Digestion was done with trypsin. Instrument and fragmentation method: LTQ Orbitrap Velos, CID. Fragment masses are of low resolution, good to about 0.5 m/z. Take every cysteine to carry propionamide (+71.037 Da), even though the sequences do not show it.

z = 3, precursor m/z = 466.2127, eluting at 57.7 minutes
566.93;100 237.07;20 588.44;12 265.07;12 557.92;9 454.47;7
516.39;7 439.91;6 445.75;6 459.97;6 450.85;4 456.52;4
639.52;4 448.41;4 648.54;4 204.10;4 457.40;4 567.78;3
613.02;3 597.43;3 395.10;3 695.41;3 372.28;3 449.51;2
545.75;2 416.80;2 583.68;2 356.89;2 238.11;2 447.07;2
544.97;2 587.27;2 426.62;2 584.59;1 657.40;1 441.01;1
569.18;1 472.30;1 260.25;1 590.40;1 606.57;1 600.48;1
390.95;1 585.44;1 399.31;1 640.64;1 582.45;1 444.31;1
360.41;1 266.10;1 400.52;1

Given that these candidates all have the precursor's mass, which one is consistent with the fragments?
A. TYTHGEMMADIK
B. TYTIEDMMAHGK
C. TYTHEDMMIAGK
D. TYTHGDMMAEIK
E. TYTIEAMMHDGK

E, sequence TYTIEAMMHDGK. Matched b and y ions stand at 6 for A, 8 for B, 8 for C, 7 for D and 10 for E.

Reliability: 0.99
Identified fragments: 204.10 = y_2; 237.07 = a_2; 265.07 = b_2; 395.10 = y_7^2+; 459.97 = y_8^2+; 516.39 = y_9^2+; 557.92 = y_10-H2O^2+; 566.93 = y_10^2+; 588.44 = b_10-H2O^2+; 597.43 = b_10^2+; 648.54 = y_11^2+